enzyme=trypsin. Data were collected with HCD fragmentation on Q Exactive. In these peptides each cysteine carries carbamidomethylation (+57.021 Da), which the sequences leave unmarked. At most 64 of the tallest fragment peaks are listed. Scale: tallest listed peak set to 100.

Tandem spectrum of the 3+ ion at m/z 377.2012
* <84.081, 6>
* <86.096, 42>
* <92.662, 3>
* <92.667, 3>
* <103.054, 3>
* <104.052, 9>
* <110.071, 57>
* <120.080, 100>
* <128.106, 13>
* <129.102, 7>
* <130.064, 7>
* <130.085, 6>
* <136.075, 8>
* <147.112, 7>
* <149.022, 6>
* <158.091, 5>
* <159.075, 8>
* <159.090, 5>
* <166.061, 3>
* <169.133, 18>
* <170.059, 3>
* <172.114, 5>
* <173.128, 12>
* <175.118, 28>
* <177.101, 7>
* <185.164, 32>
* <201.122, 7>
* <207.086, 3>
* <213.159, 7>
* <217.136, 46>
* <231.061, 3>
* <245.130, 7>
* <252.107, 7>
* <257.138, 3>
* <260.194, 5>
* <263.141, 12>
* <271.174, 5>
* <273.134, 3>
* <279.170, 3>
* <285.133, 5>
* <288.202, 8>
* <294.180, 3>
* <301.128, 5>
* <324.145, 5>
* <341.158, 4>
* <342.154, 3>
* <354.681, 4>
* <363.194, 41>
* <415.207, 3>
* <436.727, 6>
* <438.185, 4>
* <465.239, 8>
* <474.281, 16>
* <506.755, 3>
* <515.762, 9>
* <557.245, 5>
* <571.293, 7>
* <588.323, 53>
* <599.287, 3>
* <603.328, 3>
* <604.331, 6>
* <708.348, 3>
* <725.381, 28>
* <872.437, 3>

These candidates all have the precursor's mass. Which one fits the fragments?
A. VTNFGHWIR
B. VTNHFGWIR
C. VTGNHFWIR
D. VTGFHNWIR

Answer: D
Matches (b and y ions) = 6 for A, 7 for B, 8 for C and 10 for D.

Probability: 99%
Annotated peaks: 86.096 imm(L/I); 110.071 imm(H); 120.080 imm(F); 158.091 y1-NH3; 159.075 internal TG; 159.090 imm(W); 173.128 a2; 175.118 y1; 201.122 b2; 252.107 internal HN; 257.138 internal FH-CO; 271.174 y2-NH3; 273.134 internal NW-CO; 285.133 internal FH; 288.202 y2; 301.128 internal NW; 342.154 internal GFH; 354.681 y5-NH3^2; 363.194 y5^2; 436.727 y6^2; 438.185 internal HNW; 465.239 y7^2; 474.281 y3; 506.755 y8-H2O^2; 515.762 y8^2; 571.293 y4-NH3; 588.323 y4; 708.348 y5-NH3; 725.381 y5